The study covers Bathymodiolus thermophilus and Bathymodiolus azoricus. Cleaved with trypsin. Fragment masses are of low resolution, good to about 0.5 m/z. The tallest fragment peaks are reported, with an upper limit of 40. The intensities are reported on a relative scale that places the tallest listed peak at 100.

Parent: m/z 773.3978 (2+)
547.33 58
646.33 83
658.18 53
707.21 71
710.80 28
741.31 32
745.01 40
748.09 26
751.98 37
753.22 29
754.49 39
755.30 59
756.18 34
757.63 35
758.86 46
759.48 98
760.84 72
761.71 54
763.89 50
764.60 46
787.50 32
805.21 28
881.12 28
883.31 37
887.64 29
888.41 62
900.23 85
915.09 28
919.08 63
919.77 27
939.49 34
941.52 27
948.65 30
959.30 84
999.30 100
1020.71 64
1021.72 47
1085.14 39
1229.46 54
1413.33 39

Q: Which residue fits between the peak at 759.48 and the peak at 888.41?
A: Delta = 128.93; match: glutamate (E) (residue mass 129.04).

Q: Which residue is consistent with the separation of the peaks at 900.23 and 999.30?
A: A difference of 99.07 is observed; it matches valine (V), residue mass 99.07.

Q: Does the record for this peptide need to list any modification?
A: No, nothing to report.

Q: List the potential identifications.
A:
  VENMLAEIVTEALN, probability 99%

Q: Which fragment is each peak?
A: y5 (547.33) | y6 (646.33) | b6 (658.18) | y7 (759.48) | parent-18^2+ (764.60) | y8 (888.41) | b8 (900.23) | y9-18 (941.52) | y9 (959.30) | b9 (999.30) | b11 (1229.46)

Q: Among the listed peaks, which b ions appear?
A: b6, b8, b9 and b11.

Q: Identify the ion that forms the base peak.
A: The annotation at m/z 999.30 is b9, which stands for the first 9 residues (VENMLAEIV), charge 1+.

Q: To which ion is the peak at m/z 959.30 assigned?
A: The ion observed at m/z 959.30 is y9. It represents the last 9 residues (AEIVTEALN), charge 1+.

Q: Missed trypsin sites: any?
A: Count: 0.